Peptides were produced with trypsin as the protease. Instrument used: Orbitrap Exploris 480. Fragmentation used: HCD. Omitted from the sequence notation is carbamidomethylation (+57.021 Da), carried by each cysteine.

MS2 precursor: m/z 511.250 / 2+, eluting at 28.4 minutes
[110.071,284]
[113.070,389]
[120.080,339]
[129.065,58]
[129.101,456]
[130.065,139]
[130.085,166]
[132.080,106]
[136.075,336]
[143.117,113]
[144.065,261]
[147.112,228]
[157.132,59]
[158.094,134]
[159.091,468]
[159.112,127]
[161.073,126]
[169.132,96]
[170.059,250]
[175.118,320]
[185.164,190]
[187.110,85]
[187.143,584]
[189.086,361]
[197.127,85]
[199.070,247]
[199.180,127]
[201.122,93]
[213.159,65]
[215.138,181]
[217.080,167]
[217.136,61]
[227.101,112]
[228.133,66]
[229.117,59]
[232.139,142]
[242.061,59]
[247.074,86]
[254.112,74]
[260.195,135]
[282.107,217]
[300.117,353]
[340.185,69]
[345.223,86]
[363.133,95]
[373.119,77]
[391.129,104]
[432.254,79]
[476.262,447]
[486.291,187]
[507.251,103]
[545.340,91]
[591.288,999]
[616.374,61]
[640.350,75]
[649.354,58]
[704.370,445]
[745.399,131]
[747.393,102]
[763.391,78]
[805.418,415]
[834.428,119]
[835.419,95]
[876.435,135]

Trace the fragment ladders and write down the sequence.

The precursor appears at m/z 511.250 with charge 2+; its neutral mass is 1020.485 Da.

y fragments, read from the C-terminus, starting with one water and one proton (19.018):
y1 175.118: +156.100 = R
y2 232.139: +57.021 = G
y3 345.223: +113.084 = L/I
y4 476.262: +131.039 = M
y5 591.288: +115.026 = D
y6 704.370: +113.082 = L/I
y7 805.418: +101.048 = T
Delta mass, final y ion to intact peptide (MH+): 216.07 = a gap that may be D + T, or E + S (this step gives no order)

Combined: <gap 216.07>TLDMLGR. These steps give only the mass of each gap. Read L as L or I.

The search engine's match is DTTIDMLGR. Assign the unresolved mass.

DT weighs 216.075, for the gap of 216.07.
Its calculated mass is 1020.491 Da, and the precursor gives 1020.485.

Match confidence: 0.99
Fragment ions: {"591.288": "y5", "476.262": "y4", "704.370": "y6", "805.418": "y7", "189.086": "a2", "300.117": "b3-H2O", "175.118": "y1", "199.070": "b2-H2O", "217.080": "b2", "232.139": "y2", "158.094": "y1-NH3", "345.223": "y3"}
Probable co-eluting peptide: WANYPEIK, 2+, precursor 510.76. Ions: y1 147.112, y2 260.195, y4 486.291, y5 649.354, y6 763.391, y7 834.428